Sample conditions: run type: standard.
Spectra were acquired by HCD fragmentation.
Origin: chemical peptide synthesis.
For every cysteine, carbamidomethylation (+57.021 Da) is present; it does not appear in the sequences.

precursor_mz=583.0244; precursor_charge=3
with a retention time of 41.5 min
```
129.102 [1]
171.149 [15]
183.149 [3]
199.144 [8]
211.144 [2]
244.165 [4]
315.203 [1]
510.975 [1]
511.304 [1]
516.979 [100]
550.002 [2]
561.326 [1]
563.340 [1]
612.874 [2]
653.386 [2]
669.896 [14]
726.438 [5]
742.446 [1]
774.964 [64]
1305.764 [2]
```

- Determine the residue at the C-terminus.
  The residue is lysine (K).

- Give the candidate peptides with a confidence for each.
  VVPLNVNRIASGVIAPK - 99%

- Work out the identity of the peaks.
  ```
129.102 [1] [y1-H2O]
171.149 [15] [a2]
183.149 [3] [internal PL-CO]
199.144 [8] [b2]
211.144 [2] [internal PL]
244.165 [4] [y2]
315.203 [1] [y3]
510.975 [1] [?]
511.304 [1] [?]
516.979 [100] [y15³⁺]
550.002 [2] [y16³⁺]
561.326 [1] [?]
563.340 [1] [y11²⁺]
612.874 [2] [y12²⁺]
653.386 [2] [?]
669.896 [14] [y13²⁺]
726.438 [5] [y14²⁺]
742.446 [1] [y8]
774.964 [64] [y15²⁺]
1305.764 [2] [?]
```